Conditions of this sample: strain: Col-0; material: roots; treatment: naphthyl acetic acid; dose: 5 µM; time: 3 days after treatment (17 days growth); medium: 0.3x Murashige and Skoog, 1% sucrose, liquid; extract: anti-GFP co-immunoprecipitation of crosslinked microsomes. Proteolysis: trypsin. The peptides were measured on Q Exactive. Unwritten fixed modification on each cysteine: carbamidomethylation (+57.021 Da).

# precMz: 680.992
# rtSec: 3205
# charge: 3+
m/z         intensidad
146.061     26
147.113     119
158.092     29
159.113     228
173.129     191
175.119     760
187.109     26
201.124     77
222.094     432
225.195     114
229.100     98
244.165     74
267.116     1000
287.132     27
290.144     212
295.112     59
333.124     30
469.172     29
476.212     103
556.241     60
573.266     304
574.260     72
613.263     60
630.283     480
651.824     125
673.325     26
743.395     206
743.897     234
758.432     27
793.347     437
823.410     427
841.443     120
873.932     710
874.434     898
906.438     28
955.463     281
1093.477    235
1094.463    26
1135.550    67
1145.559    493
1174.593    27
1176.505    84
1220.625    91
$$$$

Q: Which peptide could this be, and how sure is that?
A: MYTCAIRPAAIYGPGEDR
Estimated confidence: 0.99

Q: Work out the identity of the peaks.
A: 175.119 y1, 290.144 y2, 476.212 y4, 573.266 y5, 287.132 y5 2+, 630.283 y6, 793.347 y7, 906.438 y8, 1145.559 y11, 743.395 y14 2+, 823.410 y15 2+, 873.932 y16 2+, 955.463 y17 2+, 295.112 b2, 1135.550 b10, 158.092 y1-NH3, 556.241 y5-NH3, 613.263 y6-NH3, 267.116 a2, 333.124 TCA internal, 743.897 y14 2+ isotope, 874.434 y16 2+ isotope

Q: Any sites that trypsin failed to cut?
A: No missed cleavages.